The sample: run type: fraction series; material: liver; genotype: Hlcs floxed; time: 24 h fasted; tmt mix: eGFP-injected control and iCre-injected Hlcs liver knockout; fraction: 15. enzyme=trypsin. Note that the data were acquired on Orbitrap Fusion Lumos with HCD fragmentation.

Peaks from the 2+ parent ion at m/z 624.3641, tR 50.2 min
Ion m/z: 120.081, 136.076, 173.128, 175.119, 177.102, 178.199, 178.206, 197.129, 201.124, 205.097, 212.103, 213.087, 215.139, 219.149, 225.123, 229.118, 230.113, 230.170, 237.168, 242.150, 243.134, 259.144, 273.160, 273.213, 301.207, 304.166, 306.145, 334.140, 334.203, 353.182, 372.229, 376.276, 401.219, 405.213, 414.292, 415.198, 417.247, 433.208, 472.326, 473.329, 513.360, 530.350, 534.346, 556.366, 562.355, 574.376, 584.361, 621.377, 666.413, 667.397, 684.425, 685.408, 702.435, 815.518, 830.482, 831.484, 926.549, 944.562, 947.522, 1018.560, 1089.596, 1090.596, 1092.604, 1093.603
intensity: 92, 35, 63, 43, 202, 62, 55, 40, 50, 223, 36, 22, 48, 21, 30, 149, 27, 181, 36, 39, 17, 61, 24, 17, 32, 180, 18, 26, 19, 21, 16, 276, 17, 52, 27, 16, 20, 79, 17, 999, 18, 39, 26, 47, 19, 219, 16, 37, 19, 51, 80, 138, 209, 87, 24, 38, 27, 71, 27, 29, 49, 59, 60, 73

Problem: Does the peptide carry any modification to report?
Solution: Yes, this peptide has a TMT 6/10/11-plex tag on K9.

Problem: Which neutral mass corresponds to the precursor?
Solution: The value is 1246.714 Da, the product of (m/z − 1.00728) and 2.

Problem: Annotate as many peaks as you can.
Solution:
ion	m/z
imm. F	120.081
a_2	177.102
int VE-CO	201.124
b_2	205.097
int QT-H2O	212.103
int EI-CO	215.139
int EI-H2O	225.123
int VE	229.118
int QT	230.113
whole tag	230.170
int IQ	242.150
int EI	243.134
b_3	304.166
y_1	376.276
a_4	405.213
b_4-H2O	415.198
b_4	433.208
y_2	473.329
y_3-H2O	556.366
y_3	574.376
y_4-H2O	684.425
y_4-NH3	685.408
y_4	702.435
y_5	815.518
y_6-H2O	926.549
y_6	944.562

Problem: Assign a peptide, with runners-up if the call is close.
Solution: GFVEIQTPK(+229.16)
Confidence: firm, 99%

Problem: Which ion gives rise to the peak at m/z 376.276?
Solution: m/z 376.276 represents y_1, namely the last residue (K), charge 1+.

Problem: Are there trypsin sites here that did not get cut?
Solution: No, none.

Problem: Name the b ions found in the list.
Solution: b2, b3 and b4.

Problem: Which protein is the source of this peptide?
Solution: Aspartate--tRNA ligase, cytoplasmic (Dars1, Q922B2), residues 214 to 222.